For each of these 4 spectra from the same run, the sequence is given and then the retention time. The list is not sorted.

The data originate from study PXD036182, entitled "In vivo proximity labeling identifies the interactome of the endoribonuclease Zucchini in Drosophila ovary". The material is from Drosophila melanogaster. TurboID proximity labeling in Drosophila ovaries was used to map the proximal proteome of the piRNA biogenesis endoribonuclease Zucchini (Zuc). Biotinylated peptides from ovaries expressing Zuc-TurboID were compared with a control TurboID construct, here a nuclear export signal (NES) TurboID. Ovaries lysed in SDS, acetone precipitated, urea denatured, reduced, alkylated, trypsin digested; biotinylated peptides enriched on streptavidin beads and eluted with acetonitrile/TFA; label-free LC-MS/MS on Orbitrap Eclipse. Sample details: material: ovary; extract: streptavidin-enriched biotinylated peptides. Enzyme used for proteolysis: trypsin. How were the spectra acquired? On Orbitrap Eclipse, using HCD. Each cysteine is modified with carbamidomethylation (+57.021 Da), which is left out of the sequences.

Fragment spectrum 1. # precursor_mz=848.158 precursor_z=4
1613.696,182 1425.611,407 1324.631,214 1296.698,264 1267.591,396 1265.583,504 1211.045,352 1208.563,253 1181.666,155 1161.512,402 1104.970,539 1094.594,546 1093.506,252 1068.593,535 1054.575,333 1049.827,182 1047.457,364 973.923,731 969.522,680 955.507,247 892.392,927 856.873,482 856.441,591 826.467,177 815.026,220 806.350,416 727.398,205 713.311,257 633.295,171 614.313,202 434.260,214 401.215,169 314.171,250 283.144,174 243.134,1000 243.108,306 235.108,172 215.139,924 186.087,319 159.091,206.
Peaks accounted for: 434.260 y4, 1208.563 y10, 1265.583 y11 +G, 633.295 y11 2+, 1425.611 y12 +C, 713.311 y12 2+, 806.350 y13 2+ +W, 856.873 y14 2+ +T, 892.392 y15 2+ +A, 973.923 y16 2+ +Y, 1047.457 y17 2+ +F, 1104.970 y18 2+ +D, 1161.512 y19 2+ +L, 1211.045 y20 2+ +V, 1267.591 y21 2+ +I, 1049.827 y27 3+, 243.134 b2 +IE, 314.171 b3 +A, 856.441 b8, 969.522 b9 +I, 1068.593 b10 +V, 1181.666 b11 +L, 1296.698 b12 +D, 1093.506 y9-H2O, 215.139 a2, 235.108 int YA, 159.091 immonium W
Leading candidate: IEAADDKLIVLDFYATWCGPCKEMESTVK [99%]
Elution time: 64.5 minutes

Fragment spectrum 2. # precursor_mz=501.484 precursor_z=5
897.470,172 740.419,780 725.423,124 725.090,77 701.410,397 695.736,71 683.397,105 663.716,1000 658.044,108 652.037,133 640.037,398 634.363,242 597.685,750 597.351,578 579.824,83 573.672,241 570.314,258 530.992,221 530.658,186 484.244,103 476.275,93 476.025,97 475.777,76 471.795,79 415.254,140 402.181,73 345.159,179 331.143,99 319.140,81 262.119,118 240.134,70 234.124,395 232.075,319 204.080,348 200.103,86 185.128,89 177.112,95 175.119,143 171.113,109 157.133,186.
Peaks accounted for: 175.119 y1 +R, 415.254 y8 2+, 471.795 y9 2+ +L, 530.658 y14 3+, 573.672 y15 3+ +E, 597.351 y16 3+ +A, 640.037 y17 3+ +Q, 663.716 y18 3+ +A, 701.410 y19 3+ +I, 725.090 y20 3+ +A, 171.113 b2 +GL, 331.143 b3 +C, 402.181 b4 +A, 345.159 int LCA, 530.992 y14 3+ 13C, 597.685 y16 3+ 13C, 725.423 y20 3+ 13C
Leading candidate: GLCAIAQAESLRYKLTGGLAVRR [99%]
Elution time: 42.6 minutes

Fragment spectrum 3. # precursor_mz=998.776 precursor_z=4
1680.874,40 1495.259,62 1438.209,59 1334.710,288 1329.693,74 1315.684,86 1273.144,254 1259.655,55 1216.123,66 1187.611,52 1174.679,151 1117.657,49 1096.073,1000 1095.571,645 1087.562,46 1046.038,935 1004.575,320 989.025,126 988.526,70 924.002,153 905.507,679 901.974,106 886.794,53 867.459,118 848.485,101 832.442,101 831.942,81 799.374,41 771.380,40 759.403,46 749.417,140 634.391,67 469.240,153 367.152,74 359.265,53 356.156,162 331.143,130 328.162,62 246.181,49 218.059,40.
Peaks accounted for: 246.181 y2 +VK, 359.265 y3 +L, 634.391 y5 +QF, 749.417 y6 +D, 848.485 y7 +V, 905.507 y8 +G, 1004.575 y9 +V, 1117.657 y10 +L, 1174.679 y11 +G, 1334.710 y12 +C, 901.974 y17 2+, 831.942 b14 2+, 867.459 b15 2+ +A, 924.002 b16 2+ +I, 988.526 b17 2+ +E, 1046.038 b18 2+ +D, 1095.571 b19 2+ +V, 1187.611 b21 2+ +PS, 1216.123 b22 2+ +G, 1273.144 b23 2+ +N, 1329.693 b24 2+ +I, 886.794 b24 3+, 1438.209 b26 2+ +CG, 218.059 int CG, 331.143 int ICG, 356.156 int PSGN, 469.240 int PSGNI, 832.442 b14 2+ 13C, 989.025 b17 2+ 13C, 1096.073 b19 2+ 13C
Leading candidate: AIQRTILMMGRYVEAIEDVPSGNICGLVGVDQFLVK [99%]
Elution time: 76.4 minutes

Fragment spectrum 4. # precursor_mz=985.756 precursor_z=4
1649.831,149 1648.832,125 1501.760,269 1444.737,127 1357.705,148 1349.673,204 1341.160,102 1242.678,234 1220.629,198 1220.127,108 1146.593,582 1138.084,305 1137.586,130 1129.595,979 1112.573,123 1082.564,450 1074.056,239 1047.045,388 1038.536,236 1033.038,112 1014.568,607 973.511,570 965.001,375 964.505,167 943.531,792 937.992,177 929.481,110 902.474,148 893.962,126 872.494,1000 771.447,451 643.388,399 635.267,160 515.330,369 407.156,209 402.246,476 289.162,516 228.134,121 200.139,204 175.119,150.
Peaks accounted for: 175.119 y1 +R, 289.162 y2 +N, 402.246 y3 +L, 515.330 y4 +L, 643.388 y5 +Q, 771.447 y6 +Q, 872.494 y7 +T, 943.531 y8 +A, 1014.568 y9 +A, 1129.595 y10 +D, 1242.678 y11 +L, 1357.705 y12 +D, 1444.737 y13 +S, 1501.760 y14 +G, 1648.832 y15 +F, 228.134 b2 +QV, 902.474 b16 2+, 937.992 b17 2+ +A, 973.511 b18 2+ +A, 1047.045 b19 2+ +F, 1082.564 b20 2+ +A, 1146.593 b21 2+ +Q, 1220.127 b22 2+ +F, 1349.673 b25 2+ +GSD, 1112.573 y10-NH3, 893.962 b16-NH3 2+, 929.481 b17-NH3 2+, 964.505 b18-H2O 2+, 965.001 b18-NH3 2+, 1038.536 b19-NH3 2+, 1074.056 b20-NH3 2+, 1137.586 b21-H2O 2+, 1138.084 b21-NH3 2+, 1341.160 b25-NH3 2+, 200.139 a2, 407.156 int FGSD, 1220.629 b22 2+ 13C, 1649.831 y15 13C
Leading candidate: QVAGSMKLELAQYREVAAFAQFGSDLDAATQQLLNR [99%]
Elution time: 80.7 minutes